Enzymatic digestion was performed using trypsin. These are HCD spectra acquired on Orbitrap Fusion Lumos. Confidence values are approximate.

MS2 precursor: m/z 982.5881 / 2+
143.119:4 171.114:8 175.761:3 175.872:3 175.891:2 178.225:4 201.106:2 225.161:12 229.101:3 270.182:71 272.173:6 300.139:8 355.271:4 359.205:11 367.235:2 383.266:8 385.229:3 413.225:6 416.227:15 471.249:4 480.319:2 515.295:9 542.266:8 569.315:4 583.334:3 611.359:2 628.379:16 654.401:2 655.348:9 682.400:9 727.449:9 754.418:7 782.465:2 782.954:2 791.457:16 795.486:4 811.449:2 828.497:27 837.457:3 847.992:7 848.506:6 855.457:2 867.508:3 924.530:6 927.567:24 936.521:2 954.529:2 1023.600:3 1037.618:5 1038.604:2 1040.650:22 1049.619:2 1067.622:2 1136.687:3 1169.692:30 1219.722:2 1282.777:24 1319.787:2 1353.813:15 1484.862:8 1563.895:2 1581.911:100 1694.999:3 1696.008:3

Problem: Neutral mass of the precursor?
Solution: Mass (neutral) 1963.162 Da, computed as (m/z − 1.00728) × 2.

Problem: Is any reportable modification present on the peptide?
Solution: No modifications to list.

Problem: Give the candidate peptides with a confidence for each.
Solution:
- GLVLPMALELVTVLVGSPR	99%

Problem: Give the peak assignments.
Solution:
272.173	y2
359.205	y3
416.227	y4
515.295	y5
628.379	y6
727.449	y7
828.497	y8
927.567	y9
1040.650	y10
1169.692	y11
1282.777	y12
1353.813	y13
1484.862	y14
1581.911	y15
791.457	y15(2+)
1694.999	y16
847.992	y16(2+)
171.114	b2
270.182	b3
383.266	b4
480.319	b5
611.359	b6
682.400	b7
795.486	b8
924.530	b9
1037.618	b10
1136.687	b11
1563.895	y15-H2O
782.954	y15-NH3(2+)
1219.722	b12-H2O
143.119	a2
355.271	a4
654.401	a7
201.106	int. PM-CO
229.101	int. PM
300.139	int. PMA
413.225	int. LPMA
542.266	int. PMALE
655.348	int. PMALEL
1696.008	y16 isotope